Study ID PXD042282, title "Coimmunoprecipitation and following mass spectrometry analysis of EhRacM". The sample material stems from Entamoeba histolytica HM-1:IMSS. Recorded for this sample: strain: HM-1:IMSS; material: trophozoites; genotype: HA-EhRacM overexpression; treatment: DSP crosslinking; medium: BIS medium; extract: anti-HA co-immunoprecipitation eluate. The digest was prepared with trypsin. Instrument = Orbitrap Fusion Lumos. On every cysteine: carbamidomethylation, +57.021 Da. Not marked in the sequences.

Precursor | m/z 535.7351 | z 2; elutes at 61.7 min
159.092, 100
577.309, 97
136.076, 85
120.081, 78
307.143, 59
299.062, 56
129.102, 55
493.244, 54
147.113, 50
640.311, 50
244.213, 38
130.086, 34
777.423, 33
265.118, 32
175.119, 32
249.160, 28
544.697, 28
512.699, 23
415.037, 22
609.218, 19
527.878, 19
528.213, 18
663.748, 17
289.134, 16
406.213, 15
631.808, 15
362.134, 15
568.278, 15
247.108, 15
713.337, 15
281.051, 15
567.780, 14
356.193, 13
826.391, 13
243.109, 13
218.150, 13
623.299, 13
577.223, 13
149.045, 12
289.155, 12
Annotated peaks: 147.11 = y1 +K, 307.14 = y2 +C, 406.21 = y3 +V, 493.24 = y4 +S, 640.31 = y5 +F, 826.39 = y6 +W, 129.10 = y1-18, 130.09 = y1-17, 289.13 = y2-18, 120.08 = imm F, 159.09 = imm W
Possible identities: {"EDWFSVCK": "very strong"}
Mods: only the fixed ones
Elemental formula: C48H67N11O15S
Monoisotopic mass: 1069.4539 Da
Precursor mass error: +1.6 ppm
Matched intensity: 41%
Backbone bonds with an ion: 6 of 7
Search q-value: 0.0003
Source protein: Sulfate adenylyltransferase (AS, O76156)